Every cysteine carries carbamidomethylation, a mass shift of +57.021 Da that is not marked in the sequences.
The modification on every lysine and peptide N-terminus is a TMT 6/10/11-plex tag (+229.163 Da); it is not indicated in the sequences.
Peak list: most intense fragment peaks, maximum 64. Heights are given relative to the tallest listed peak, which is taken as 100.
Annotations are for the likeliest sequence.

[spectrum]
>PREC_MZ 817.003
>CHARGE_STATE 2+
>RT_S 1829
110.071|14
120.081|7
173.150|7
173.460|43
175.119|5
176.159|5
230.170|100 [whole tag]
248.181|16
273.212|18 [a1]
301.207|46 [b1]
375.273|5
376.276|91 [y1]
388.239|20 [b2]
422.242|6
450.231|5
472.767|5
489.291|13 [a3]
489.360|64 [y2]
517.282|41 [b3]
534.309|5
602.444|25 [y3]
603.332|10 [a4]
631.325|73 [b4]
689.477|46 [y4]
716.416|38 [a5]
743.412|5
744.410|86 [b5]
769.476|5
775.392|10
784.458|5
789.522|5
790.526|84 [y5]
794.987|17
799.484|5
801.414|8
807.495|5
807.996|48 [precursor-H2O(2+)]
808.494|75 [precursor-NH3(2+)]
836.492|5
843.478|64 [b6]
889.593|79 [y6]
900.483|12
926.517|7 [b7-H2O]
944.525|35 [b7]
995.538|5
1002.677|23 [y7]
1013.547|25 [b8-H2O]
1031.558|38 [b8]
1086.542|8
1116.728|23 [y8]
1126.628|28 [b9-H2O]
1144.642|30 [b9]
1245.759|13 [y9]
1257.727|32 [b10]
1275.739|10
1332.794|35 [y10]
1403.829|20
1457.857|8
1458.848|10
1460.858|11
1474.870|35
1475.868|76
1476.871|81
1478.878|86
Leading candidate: ASENIVTSILK (0.99)
PTMs: only the fixed ones | Explained intensity: 70% | Protein match: Fibrous sheath-interacting protein 2 (FSIP2, Q5CZC0) | Position in protein: 1105-1115 | Protein's organism: Homo sapiens | Observed mass: 1631.991 Da

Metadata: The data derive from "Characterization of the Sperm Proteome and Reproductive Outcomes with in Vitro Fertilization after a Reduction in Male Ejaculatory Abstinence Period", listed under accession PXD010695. The sample under study is from Homo sapiens. Experimental condition: material: sperm from semen; clinical group: normal. Protease: trypsin. MS instrument: Orbitrap Fusion | fragmentation: HCD.